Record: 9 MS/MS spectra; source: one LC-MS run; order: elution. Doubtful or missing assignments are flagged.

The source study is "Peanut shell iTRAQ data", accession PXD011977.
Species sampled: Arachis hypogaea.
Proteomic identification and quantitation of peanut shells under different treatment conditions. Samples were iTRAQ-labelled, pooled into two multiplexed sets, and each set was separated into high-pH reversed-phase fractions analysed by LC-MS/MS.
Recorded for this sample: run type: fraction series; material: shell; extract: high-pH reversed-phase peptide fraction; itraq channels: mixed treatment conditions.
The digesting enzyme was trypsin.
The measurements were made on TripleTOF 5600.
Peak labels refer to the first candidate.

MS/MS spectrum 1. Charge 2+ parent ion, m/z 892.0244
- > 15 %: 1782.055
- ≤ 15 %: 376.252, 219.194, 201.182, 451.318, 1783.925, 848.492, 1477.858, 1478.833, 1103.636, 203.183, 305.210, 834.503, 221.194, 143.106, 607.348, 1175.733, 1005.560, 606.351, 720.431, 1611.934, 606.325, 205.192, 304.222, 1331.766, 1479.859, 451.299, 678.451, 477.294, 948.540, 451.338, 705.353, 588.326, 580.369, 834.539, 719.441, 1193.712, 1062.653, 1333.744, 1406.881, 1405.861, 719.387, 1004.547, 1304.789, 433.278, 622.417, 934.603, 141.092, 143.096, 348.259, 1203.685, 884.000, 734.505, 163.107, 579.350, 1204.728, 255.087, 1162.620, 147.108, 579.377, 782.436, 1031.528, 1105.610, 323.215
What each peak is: {"tag ion": 305.210, "a_1": 348.259, "b_1": 376.252, "y_1": 451.318, "y_4": 734.505, "b_8-18": 1031.528, "b_9": 1162.620, "y_9": 1193.712}
Candidate: [+304.2054]-AVDN[+0.9840]SGTVIGIK[+304.2054], 0.50; or another sequence or form, 0.50

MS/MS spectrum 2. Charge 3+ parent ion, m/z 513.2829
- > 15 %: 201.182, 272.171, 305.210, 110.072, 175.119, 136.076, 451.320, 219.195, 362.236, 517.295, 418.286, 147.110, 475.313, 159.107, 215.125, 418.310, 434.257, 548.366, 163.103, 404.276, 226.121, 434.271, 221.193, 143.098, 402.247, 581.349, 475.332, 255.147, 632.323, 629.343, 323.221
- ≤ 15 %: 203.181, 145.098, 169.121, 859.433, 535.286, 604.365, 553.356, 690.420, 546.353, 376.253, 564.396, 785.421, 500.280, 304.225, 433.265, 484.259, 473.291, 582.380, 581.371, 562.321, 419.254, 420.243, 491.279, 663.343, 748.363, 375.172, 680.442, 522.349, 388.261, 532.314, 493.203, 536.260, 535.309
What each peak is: {"y_1": 175.119, "b_1": 362.236, "y_4": 402.247, "y_5": 473.291, "b_2": 475.313, "b_3": 546.353, "b_5": 690.420, "y_8": 748.363}
Candidate: [+304.2054]-GLASGVSGMAGLGR via the M+1 peak, 0.55; or another sequence or form, 0.45

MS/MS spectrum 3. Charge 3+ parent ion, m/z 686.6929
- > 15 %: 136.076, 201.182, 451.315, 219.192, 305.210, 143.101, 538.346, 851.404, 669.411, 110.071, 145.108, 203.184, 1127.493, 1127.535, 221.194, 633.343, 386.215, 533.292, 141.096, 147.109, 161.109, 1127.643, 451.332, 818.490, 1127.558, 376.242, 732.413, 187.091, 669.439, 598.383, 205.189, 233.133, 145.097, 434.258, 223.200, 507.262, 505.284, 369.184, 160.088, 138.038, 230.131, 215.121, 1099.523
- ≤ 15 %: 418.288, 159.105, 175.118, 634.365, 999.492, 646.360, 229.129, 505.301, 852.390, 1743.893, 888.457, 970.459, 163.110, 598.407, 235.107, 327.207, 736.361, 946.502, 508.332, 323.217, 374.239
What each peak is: {"imm(Y)": 136.076, "tag ion": 305.210, "y_4-17^2+": 376.242, "y_1": 451.315, "y_2": 598.383, "y_3": 669.411, "b_4": 736.361, "b_5": 851.404, "b_7": 1127.535}
Candidate: [+304.2054]-SQSEN[+0.9840]FEYVAFK[+304.2054], 0.65; or another sequence or form, 0.35

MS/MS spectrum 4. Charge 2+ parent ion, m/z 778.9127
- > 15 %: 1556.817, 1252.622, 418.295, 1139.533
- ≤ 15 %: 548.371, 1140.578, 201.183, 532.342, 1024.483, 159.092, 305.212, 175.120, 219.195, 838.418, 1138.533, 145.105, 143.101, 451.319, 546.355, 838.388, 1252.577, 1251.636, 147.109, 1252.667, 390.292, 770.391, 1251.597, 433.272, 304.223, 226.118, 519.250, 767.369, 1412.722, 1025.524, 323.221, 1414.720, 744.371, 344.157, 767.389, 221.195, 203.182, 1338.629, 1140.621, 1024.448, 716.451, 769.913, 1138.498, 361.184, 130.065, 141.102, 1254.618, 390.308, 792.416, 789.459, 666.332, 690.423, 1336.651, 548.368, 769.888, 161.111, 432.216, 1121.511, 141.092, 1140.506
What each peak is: {"imm(W)": 159.092, "y_1": 175.120, "tag ion": 305.212, "y_3-17": 344.157, "y_3": 361.184, "a_1": 390.308, "b_1": 418.295, "y_4": 432.216, "y_5": 519.250, "b_2": 532.342, "y_6": 666.332, "a_3": 690.423, "y_7": 767.369, "b_4": 789.459, "y_8": 838.418, "y_9": 1024.483, "y_10-17": 1121.511, "y_10": 1138.533, "y_10 M+1": 1139.533, "b_9": 1252.667}
Candidate: [+304.2054]-LNWATFSAGER via the M+1 peak, 0.99
Mods: an iTRAQ 8-plex tag on the N-terminus; Species: Arachis hypogaea

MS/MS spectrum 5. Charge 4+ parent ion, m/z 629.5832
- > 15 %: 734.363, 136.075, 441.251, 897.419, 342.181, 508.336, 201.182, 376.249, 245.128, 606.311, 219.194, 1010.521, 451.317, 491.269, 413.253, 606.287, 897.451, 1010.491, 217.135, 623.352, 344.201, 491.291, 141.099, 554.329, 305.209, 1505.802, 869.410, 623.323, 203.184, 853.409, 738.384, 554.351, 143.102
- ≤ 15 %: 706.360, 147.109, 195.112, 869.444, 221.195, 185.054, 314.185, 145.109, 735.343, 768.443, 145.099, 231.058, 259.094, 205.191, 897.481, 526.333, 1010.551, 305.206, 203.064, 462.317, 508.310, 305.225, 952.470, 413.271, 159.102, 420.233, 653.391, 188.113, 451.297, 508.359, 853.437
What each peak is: {"imm(Y)": 136.075, "tag ion": 305.209, "int PPF": 342.181, "b_1": 376.249, "y_1": 451.317, "b_2": 491.269, "y_2": 508.336, "int PPFVI": 554.329, "b_3": 606.311, "y_3": 623.352, "a_4": 706.360, "b_4": 734.363, "y_4": 738.384, "y_5": 853.409, "b_5": 897.419, "y_6": 952.470, "b_6": 1010.521, "y_11": 1505.802}
Candidate: [+304.2054]-AN[+0.9840]DQYLPPFVIVDDN[+0.9840]GK[+304.2054], 0.95
Mods: an iTRAQ 8-plex tag on the N-terminus, deamidation on N2, deamidation on N15 and an iTRAQ 8-plex tag on K17

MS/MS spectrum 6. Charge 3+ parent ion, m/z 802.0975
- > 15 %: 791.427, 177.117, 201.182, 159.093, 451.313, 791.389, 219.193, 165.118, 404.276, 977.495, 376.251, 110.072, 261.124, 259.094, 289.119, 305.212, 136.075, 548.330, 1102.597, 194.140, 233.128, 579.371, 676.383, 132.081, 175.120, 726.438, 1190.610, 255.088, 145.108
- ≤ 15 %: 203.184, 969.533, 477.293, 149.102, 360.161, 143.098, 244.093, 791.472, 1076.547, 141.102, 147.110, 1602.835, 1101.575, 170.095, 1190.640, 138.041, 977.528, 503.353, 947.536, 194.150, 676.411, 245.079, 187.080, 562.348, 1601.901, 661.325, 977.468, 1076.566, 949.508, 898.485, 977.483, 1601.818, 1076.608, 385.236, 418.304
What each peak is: {"imm(W)": 159.093, "tag ion": 305.212, "b_1": 376.251, "y_1": 451.313, "b_2": 477.293, "b_3": 548.330, "y_2-17": 562.348, "y_2": 579.371, "b_4": 676.383, "y_3": 726.438, "b_5": 791.427, "y_5": 969.533, "b_6": 977.495, "b_7": 1076.566, "b_8": 1190.610}
Candidate: [+304.2054]-ATAQDWVNMINEFQK[+304.2054] via the M+1 peak, 0.99
Mods: an iTRAQ 8-plex tag on the N-terminus and an iTRAQ 8-plex tag on K15; Species: Arachis hypogaea

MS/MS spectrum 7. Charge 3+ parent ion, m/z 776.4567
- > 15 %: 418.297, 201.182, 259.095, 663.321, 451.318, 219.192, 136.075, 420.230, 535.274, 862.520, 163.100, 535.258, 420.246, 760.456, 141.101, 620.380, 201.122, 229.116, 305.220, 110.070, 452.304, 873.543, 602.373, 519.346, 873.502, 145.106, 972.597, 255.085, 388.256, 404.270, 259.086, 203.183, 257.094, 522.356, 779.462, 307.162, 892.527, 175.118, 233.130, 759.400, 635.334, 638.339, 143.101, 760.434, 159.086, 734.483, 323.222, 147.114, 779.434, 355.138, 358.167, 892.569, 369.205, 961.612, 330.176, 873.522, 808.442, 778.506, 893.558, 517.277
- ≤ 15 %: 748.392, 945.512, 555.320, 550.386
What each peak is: {"b_1": 418.297, "y_1": 451.318, "b_5": 760.456, "b_6": 873.543, "b_7": 972.597}
Candidate: [+304.2054]-LPTSGIVFLSLN[+0.9840]DLTK[+304.2054], 0.10; or [+304.2054]-LPTSGIVFISLN[+0.9840]DLTK[+304.2054], 0.10; or [+304.2054]-LPTWK[+304.2054]ERENNK[+304.2054], 0.05; or another sequence or form, 0.75

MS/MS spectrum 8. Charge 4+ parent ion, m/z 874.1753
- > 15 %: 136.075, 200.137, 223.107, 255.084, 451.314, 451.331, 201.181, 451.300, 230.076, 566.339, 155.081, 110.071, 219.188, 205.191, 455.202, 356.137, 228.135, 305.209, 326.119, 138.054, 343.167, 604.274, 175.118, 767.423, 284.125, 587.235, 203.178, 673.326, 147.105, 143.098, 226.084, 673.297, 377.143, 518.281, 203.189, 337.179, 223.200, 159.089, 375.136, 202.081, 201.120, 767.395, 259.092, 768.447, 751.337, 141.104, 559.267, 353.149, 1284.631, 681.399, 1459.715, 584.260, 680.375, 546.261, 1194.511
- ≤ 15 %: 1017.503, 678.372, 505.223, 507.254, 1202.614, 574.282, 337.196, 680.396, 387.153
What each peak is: {"imm(H)": 110.071, "imm(Y)": 136.075, "a_2": 200.137, "b_2": 228.135, "b_3": 343.167, "int SMH": 356.137, "int NEM": 375.136, "y_1": 451.314, "y_2": 566.339, "b_5-17": 587.235, "b_5": 604.274, "y_3": 680.396, "b_6": 751.337, "y_18^3+": 767.395, "y_4": 767.423, "y_6": 1017.503, "b_10": 1194.511}
Candidate: NIDNFFAENEMLAFSMHVVPGISYSNDK[+304.2054], 0.90
Mods: an iTRAQ 8-plex tag on K28; Species: Arachis hypogaea

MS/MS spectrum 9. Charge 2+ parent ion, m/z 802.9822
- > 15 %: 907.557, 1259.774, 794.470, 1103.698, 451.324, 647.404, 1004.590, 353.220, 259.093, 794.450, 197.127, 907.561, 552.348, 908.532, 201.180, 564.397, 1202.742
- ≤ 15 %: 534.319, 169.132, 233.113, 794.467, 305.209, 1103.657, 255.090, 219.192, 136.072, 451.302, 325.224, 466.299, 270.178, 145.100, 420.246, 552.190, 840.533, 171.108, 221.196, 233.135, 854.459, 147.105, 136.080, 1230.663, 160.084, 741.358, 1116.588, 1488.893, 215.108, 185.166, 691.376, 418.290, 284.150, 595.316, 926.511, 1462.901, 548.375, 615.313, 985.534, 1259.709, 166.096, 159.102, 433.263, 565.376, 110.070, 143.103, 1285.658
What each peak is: {"y_2": 233.113, "int VGL": 270.178, "int PVVG": 353.220, "b_1": 433.263, "int PVVGL": 466.299, "b_2": 534.319, "b_3": 647.404, "b_4": 794.470, "b_5": 907.557, "b_6": 1004.590, "b_7": 1103.657, "b_8": 1202.742, "b_9": 1259.774}
Candidate: [+304.2054]-QTIFLPVVGLVD, 0.99
Mods: an iTRAQ 8-plex tag on the N-terminus; Specificity: one end was not made by the enzyme